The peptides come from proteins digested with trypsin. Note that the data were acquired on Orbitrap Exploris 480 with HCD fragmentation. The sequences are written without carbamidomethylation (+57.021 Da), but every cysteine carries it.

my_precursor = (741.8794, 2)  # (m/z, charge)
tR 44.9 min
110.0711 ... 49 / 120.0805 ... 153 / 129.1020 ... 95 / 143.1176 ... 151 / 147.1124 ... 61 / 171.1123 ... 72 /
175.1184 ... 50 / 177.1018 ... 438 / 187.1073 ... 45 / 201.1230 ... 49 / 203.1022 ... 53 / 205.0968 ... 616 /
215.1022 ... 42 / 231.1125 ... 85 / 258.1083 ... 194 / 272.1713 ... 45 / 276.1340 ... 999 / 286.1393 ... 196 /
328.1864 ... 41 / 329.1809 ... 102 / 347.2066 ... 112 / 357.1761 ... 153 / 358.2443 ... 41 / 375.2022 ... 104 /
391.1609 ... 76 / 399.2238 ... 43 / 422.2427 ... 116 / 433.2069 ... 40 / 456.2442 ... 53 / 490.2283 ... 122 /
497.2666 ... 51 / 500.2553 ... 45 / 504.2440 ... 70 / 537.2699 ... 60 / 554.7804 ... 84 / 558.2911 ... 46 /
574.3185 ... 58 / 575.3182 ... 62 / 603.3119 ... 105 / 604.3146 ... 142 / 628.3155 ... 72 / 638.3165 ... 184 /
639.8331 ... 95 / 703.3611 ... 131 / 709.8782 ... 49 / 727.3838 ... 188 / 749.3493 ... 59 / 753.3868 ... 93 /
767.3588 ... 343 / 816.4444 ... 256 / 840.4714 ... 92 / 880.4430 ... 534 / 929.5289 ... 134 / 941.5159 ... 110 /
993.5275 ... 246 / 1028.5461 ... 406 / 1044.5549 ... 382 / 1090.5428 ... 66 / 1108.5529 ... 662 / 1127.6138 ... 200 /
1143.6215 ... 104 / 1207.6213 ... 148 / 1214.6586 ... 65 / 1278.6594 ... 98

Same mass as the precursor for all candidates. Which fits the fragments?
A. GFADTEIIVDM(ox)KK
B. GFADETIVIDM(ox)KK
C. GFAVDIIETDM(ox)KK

Select C (GFAVDIIETDM(ox)KK). Compare the matched b and y ions: 10 for A, 10 for B and 19 for C.

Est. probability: 0.99
Annotation: b3 = 276.1340, y9 = 1108.5529, b2 = 205.0968, y7 = 880.4430, a2 = 177.1018, y9-CH4SO = 1044.5549, y6 = 767.3588, y7-CH4SO = 816.4444, y8 = 993.5275, int(AVD) = 286.1393, y5 = 638.3165, immonium F = 120.0805, int(AV-CO) = 143.1176, y10 = 1207.6213, y10^2 = 604.3146, y8-CH4SO = 929.5289, y6-CH4SO = 703.3611, b5 = 490.2283, y3 = 422.2427, a4 = 347.2066, b6 = 603.3119, b4 = 375.2022, y10-CH4SO = 1143.6215, y11 = 1278.6594, y1-H2O = 129.1020, y11^2 = 639.8331, y9^2 = 554.7804, int(DM(ox)K) = 391.1609, int(AV) = 171.1123, y9-H2O = 1090.5428, y11-CH4SO = 1214.6586, a6 = 575.3182, y1 = 147.1124, y4 = 537.2699, y6-H2O = 749.3493, y5-CH4SO = 574.3185, y8^2 = 497.2666, precursor-CH4SO^2 = 709.8782, int(VD-CO) = 187.1073, int(AVDI) = 399.2238, int(VD) = 215.1022, y3-CH4SO = 358.2443, int(VDI) = 328.1864, int(FAVD) = 433.2069
Likely interfering peptide: AADVVSTIVQNNPR [z=2] - y1 = 175.1184, b3 = 258.1083, y2 = 272.1713, b4 = 357.1761, b5 = 456.2442, y4 = 500.2553, y5 = 628.3155, y6 = 727.3838, y7 = 840.4714, y8 = 941.5159, y9 = 1028.5461, y10 = 1127.6138